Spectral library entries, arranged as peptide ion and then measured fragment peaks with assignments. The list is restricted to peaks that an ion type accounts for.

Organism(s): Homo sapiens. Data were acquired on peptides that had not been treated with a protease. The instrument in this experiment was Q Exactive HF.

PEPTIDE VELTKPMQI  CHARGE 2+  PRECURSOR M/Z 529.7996
101.0711	6 immonium Q
102.0552	5 immonium E
132.1023	9 y1
201.1238	39 a2
229.1188	36 b2
243.1346	5 y2-NH3
260.1612	3 y2
488.2554	28 y4
616.3506	37 y5
668.4026	7 b6
699.3870	6 y6-H2O
717.3992	50 y6
812.4724	4 y7-H2O
813.4545	4 y7-NH3
830.4838	100 y7
927.4950	3 b8
959.5250	20 y8
Match confidence: confident

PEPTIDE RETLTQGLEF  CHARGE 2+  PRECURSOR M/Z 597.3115
102.0553	4 immonium E
120.0812	12 immonium F
143.1183	4 int(GL-CO)
166.0869	18 y1
171.1135	4 int(GL)
186.0879	1 int(QG)
215.1399	1 int(TL)
243.1346	5 int(LE)
277.1192	34 y2-H2O
295.1299	6 y2
300.1562	2 int(GLE)
384.7050	3 b7-H2O^2
387.2006	1 b3
400.2202	1 int(LTQG)
472.2894	1 a4
500.2847	8 b4
505.7687	1 b9-H2O^2
575.2836	1 y5-H2O
583.3224	3 b5-H2O
593.2953	1 y5
601.3326	10 b5
701.3969	3 a6
711.3818	7 b6-H2O
729.3920	23 b6
758.4172	3 a7
768.4037	1 b7-H2O
769.3880	5 b7-NH3
786.4132	100 b7
871.5026	27 a8
882.4725	3 b8-NH3
899.4976	75 b8
1000.5453	6 a9
1011.5152	2 b9-NH3
1028.5404	52 b9
Match confidence: confident

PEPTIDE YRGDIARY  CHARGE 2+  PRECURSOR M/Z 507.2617
492.2219	2 b4
522.3049	2 y4
694.3545	2 y6
815.4186	1 b7-NH3
832.4448	2 b7
833.4293	1 y7-NH3
850.4554	19 y7
1013.5189	100 p
Match confidence: confident

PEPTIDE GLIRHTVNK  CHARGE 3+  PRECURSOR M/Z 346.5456
110.0717	26 immonium H
129.1026	89 y1-H2O
130.0866	29 y1-NH3
143.1184	100 a2
147.1132	34 y1
171.1134	6 b2
244.1301	13 y2-NH3
261.1567	34 y2
360.2258	9 y3
389.2419	5 b7^2
407.2531	7 int(IRH)
425.2592	6 y7-H2O^2
437.2581	4 b8-H2O^2
440.3004	12 b4
461.2743	3 y4
508.3014	11 int(IRHT)
549.3646	38 a5
577.3598	31 b5
650.4135	10 a6
660.3979	20 b6-H2O
678.4076	21 b6
754.4345	8 y6
850.4913	7 y7-NH3
867.5195	40 y7
962.5926	10 y8-H2O
980.6033	10 y8
Match confidence: confident